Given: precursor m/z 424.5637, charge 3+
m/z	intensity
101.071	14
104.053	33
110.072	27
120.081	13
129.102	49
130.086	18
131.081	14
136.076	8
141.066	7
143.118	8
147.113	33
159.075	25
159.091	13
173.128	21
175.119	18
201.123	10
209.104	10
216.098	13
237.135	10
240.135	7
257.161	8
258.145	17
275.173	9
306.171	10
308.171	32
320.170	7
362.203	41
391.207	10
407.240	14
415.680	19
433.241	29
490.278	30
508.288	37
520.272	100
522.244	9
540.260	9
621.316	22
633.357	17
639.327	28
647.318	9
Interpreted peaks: {"101.071": "Q immonium", "104.053": "M immonium", "110.072": "H immonium", "129.102": "y1-H2O", "130.086": "y1-NH3", "131.081": "internal SA-CO", "141.066": "internal SA-H2O", "143.118": "a2", "147.113": "y1", "159.075": "internal SA", "173.128": "internal VT-CO", "201.123": "internal VT", "209.104": "internal AH", "216.098": "internal SQ", "237.135": "internal HV", "257.161": "y2-H2O", "258.145": "y2-NH3", "275.173": "y2", "308.171": "b3", "320.170": "b6 2+", "362.203": "y3", "407.240": "b4", "433.241": "y4", "490.278": "b5-H2O", "508.288": "b5", "520.272": "y5", "621.316": "b6-H2O", "633.357": "y6", "639.327": "b6"}
Potential peptides:
1. VAHVTMLSASQK, probability 99%
Modifications: none | Monoisotopic mass: 1270.6704 Da | Organism: Mus musculus | Neutral mass: 1270.669 Da

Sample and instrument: The sample under study is from Mus musculus. Experimental condition: genotype: wild type; material: heart; extract: integral membrane fraction (carbonate-extracted); time: adult. Proteins were digested with trypsin.